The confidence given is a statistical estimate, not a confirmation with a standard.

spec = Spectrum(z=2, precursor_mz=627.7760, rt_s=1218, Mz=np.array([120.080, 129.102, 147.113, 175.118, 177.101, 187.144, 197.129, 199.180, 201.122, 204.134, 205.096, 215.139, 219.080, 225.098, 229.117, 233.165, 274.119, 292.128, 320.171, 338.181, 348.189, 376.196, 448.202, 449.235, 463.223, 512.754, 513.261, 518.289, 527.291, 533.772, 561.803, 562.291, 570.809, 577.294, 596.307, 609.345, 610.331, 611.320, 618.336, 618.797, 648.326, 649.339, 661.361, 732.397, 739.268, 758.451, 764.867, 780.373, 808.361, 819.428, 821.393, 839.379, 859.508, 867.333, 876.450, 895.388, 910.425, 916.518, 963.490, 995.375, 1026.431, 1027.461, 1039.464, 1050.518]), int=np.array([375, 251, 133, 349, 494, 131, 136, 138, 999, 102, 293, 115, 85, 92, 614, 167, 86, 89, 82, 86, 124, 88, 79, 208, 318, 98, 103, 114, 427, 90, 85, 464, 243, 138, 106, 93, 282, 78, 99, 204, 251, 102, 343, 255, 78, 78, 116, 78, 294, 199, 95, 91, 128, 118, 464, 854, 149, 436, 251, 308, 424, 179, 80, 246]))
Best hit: DLMSC(+57.02)AQTGSGK - confident
Modified residues: carbamidomethylation on C5; Matched intensity: 32%; Backbone bonds with an ion: 9 of 11; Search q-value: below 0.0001; Measured neutral mass: 1253.537 Da; Residues the ladder does not order: D1-L2, G9-S10
Peaks accounted for: 147.113 = y1, 204.134 = y2, 348.189 = y4, 449.235 = y5, 577.294 = y6, 648.326 = y7, 808.361 = y8, 895.388 = y9, 448.202 = y9²⁺, 1026.431 = y10, 229.117 = b2, 129.102 = y1-H2O, 201.122 = a2

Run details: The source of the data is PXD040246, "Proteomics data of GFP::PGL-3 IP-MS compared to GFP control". Species sampled: Caenorhabditis elegans. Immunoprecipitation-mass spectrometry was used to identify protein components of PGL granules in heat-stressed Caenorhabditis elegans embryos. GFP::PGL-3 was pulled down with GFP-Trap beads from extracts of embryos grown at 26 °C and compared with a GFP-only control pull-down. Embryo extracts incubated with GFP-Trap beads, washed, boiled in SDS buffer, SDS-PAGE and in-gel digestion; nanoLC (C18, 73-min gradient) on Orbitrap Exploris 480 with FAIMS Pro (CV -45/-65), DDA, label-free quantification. Proteolysis: trypsin. Mass spectrometer Orbitrap Exploris 480, fragmentation HCD.